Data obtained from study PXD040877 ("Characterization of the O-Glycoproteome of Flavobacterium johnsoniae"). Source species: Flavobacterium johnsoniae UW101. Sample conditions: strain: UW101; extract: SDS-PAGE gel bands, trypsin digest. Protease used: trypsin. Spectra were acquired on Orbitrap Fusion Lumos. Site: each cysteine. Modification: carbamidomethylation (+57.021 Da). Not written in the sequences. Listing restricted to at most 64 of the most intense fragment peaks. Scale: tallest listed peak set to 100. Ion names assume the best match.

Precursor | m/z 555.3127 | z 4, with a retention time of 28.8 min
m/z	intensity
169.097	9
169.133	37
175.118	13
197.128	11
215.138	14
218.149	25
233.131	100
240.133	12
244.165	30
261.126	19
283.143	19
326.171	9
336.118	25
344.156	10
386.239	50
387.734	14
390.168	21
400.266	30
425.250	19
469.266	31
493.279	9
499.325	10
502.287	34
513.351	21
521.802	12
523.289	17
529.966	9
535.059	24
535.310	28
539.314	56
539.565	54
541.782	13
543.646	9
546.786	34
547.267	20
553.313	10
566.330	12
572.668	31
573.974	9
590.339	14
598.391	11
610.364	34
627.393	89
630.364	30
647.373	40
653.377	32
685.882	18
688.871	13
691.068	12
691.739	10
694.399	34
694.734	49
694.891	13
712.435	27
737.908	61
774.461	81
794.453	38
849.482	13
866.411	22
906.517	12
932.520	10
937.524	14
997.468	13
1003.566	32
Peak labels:
y2	218.149
y4	386.239
y5	499.325
y6	598.391
y8	712.435
y9++	425.250
y10	906.517
y11	1003.566
y11++	502.287
y12++	566.330
y14++	630.364
y15++	694.399
y16++	737.908
y17++	794.453
y17+++	529.966
y18+++	572.668
y19+++	610.364
y20+++	653.377
y21+++	691.068
b2	261.126
b3	390.168
b17+++	573.974
y15-NH3++	685.882
b2-CH4SO	197.128
b3-CH4SO	326.171
a2	233.131
p-CH4SO++++	539.314
internal PA	169.097
internal PAA	240.133
internal SQGA	344.156
p-CH4SO++++ 13C	539.565
Peptide: M[Oxidation]IEIKLSQGAKPGHGGVLPAAK
Confidence: 99%
Alternative assignments: -
PTMs: oxidation on M1 | Chemical formula: C98H168N28O28S | Share of listed intensity explained: 52% | Backbone bonds with an ion: 17 of 21
Probable second peptide in the scan: GDYFNIRPK/2 at m/z 555.29, with y2 244.165, b3 336.118, y3 400.266, y4 513.351, y5 627.393, y6 774.461, b7 866.411, y7 937.524